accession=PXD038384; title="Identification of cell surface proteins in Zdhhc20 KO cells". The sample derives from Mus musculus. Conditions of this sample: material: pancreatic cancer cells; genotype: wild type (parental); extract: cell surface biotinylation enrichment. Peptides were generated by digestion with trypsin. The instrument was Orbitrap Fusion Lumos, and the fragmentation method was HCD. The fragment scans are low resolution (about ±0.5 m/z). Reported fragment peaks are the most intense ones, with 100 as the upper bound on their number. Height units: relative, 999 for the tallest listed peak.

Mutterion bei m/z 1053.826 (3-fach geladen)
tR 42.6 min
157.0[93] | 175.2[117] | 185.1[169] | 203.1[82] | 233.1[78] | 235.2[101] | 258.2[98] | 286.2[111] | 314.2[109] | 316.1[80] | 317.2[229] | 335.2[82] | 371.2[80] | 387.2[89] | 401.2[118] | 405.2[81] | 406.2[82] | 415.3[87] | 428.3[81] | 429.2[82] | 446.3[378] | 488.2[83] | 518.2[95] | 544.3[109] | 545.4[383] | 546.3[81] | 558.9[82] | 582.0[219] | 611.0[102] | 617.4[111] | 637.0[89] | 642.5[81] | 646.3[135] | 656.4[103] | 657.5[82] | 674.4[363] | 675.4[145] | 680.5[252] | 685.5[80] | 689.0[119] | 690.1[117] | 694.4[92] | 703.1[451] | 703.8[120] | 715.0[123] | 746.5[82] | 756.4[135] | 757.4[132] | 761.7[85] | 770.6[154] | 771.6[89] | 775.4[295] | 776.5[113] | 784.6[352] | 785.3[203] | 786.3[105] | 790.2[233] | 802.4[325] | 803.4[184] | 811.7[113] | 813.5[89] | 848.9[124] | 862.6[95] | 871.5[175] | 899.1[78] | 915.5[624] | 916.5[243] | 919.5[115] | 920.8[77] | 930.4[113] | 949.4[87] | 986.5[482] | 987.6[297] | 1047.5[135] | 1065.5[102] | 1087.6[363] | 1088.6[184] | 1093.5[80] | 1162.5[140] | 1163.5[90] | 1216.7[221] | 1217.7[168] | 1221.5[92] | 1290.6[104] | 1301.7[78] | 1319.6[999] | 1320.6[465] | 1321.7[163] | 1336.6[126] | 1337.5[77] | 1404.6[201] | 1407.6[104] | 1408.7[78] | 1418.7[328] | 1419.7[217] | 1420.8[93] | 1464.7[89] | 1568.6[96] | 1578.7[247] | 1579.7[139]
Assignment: SSPSFSSLHYQDAGNYVCETALQEVEGLK [very high]
Modified residues: none
Calculated mass: 3158.4503 Da
Share of listed intensity explained: 56%
Bonds covered: 18 of 28
Protein match: CD166 antigen (Alcam, Q61490)
Location: 375-403
Precursor neutral mass: 3158.456 Da
Identified fragments: {"317.2": "y_3", "446.3": "y_4", "545.4": "y_5", "674.4": "y_6", "802.4": "y_7", "915.5": "y_8", "986.5": "y_9", "1087.6": "y_10", "544.3": "y_10++", "1216.7": "y_11", "1319.6": "y_12", "1418.7": "y_13", "930.4": "b_9", "1093.5": "b_10", "1221.5": "b_11", "1336.6": "b_12", "1407.6": "b_13", "1464.7": "b_14", "1578.7": "b_15", "871.5": "b_16++", "920.8": "b_17++", "428.3": "y_4-H2O", "429.2": "y_4-NH3", "656.4": "y_6-H2O", "1301.7": "y_12-H2O", "157.0": "b_2-H2O", "488.2": "b_5-H2O", "775.4": "b_8-H2O", "1065.5": "a_10", "546.3": "y_5 isotope", "675.4": "y_6 isotope", "776.5": "b_8-H2O isotope", "803.4": "y_7 isotope", "916.5": "y_8 isotope", "987.6": "y_9 isotope", "1088.6": "y_10 isotope", "1217.7": "y_11 isotope", "1320.6": "y_12 isotope", "1337.5": "b_12 isotope", "1408.7": "b_13 isotope", "1419.7": "y_13 isotope", "1579.7": "b_15 isotope"}